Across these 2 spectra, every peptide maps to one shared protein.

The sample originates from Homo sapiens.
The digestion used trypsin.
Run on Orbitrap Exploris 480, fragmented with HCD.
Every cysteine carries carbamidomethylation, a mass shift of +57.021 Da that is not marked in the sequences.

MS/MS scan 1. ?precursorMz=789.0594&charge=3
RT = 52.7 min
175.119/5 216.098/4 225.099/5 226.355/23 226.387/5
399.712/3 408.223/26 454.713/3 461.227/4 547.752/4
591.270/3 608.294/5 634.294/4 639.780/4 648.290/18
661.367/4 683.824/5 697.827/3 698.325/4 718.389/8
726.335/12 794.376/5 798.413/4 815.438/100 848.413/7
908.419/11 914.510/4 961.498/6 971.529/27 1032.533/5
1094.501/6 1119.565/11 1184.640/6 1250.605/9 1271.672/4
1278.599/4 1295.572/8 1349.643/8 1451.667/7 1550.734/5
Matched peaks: y1 +R 175.12 | y6 661.37 | y7 +G 718.39 | y8 +P 815.44 | y8^2 408.22 | y9 +V 914.51 | y10 +G 971.53 | y13 +GGV 1184.64 | y14 +S 1271.67 | b2 +SH 225.10 | b4 +VH 461.23 | b5 +F 608.29 | b6 +W 794.38 | b7 +N 908.42 | b7^2 454.71 | b8 +W 1094.50 | b8^2 547.75 | b9^2 +S 591.27 | b11 +GG 1295.57 | b11^2 648.29 | b12^2 +V 697.83 | b13 +G 1451.67 | b13^2 726.34 | b14 +V 1550.73 | y8-17 798.41 | y8-17^2 399.71 | b11-17^2 639.78 | b12^2+i 698.33
Potential peptides:
* SHVHFWNWSGGVGVPGNGTLTR: confident
Likely also present: SGAIMSALSDTEIQR (2+, m/z 789.90): b3 216.10 | y7 848.41 | y8 961.50 | y9 1032.53 | y10 1119.57 | y11 1250.61

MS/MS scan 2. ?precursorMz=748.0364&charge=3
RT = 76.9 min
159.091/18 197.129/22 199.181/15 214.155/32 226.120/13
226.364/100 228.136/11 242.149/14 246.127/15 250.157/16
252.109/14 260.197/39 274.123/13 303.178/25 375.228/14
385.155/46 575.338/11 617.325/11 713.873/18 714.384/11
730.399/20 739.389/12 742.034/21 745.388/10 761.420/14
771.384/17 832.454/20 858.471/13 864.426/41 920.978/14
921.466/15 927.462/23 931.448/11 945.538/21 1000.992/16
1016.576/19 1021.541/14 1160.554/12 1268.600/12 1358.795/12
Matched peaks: y2 +LK 260.20 | y3 +D 375.23 | y5 +SI 575.34 | y6 +W 761.42 | y7 +A 832.45 | y8 +L 945.54 | y9 +A 1016.58 | y13^2 713.87 | y14^2 +D 771.38 | y15^2 +W 864.43 | y16^2 +L 920.98 | y17^2 +C 1000.99 | b2 +QL 242.15 | b3-17 385.16 | a2 214.16 | p-18^3 742.03 | int(LC-28) 246.13 | int(LC) 274.12 | W immonium 159.09
Potential peptides:
* QLCLWDGESHALAWSIDLK: confident

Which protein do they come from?
Echinoderm microtubule-associated protein-like 3 (EML3, Q32P44).

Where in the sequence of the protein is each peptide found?
SHVHFWNWSGGVGVPGNGTLTR (427-448), QLCLWDGESHALAWSIDLK (620-638).

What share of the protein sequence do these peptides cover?
41 of 896 residues (5%).